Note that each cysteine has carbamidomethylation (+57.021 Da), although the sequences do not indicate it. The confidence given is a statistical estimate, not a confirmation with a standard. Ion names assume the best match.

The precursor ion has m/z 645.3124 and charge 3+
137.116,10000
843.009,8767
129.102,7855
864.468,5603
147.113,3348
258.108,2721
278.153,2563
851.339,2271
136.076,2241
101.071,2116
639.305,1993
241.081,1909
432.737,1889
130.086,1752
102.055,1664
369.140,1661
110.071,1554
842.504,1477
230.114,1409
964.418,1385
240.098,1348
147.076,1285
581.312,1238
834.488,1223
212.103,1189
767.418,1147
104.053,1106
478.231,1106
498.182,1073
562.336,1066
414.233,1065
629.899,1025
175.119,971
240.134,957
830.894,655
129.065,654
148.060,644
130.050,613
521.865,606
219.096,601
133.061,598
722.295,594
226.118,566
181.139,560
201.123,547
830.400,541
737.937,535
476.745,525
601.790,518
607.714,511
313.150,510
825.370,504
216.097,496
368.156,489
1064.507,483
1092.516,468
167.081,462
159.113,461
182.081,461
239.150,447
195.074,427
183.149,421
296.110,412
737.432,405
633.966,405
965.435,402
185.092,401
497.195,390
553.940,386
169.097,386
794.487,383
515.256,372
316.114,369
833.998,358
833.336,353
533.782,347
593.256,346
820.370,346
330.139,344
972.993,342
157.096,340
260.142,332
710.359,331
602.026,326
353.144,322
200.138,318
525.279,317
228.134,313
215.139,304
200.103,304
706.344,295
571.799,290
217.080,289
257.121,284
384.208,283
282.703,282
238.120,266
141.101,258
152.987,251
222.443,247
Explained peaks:
101.07,a1
102.06,E immonium
104.05,M immonium
129.10,y1-H2O
130.09,y1-NH3
147.11,y1
230.11,a2
240.10,b2-H2O
241.08,b2-NH3
258.11,b2
260.14,y2-H2O
278.15,y2
316.11,int(EDA)
353.14,y6-NH3++
368.16,b3-H2O
369.14,b3-NH3
476.75,b8-H2O++
478.23,y4
497.20,b4-H2O
498.18,b4-NH3
533.78,b9-NH3++
593.26,y5
601.79,y10-H2O++
639.31,parent-H2O+++
710.36,y12++
722.30,y6
820.37,b14-NH3++
825.37,b7-NH3
830.40,y14-NH3++
833.34,y7-H2O
851.34,y7
964.42,y8
1092.52,y9
Candidate sequences:
1. QEQEAKQKLEEDAEMK - firm
Calculated mass: 1932.9099 Da
Organism: Homo sapiens
Residues the ladder does not order: Q1-E2, Q3-E4, A5-Q7, A13-E14

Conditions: Sample organism: Homo sapiens. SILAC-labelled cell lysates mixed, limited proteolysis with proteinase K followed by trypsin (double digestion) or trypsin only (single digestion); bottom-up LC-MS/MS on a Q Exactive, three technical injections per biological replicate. Experimental condition: strain: MCF-7; material: cell lysate; method: SILAC, Q Exactive; silac pair: MCF-7 vs MCF-7 control. Enzymatic digestion was performed using trypsin. Fragmentation type: HCD.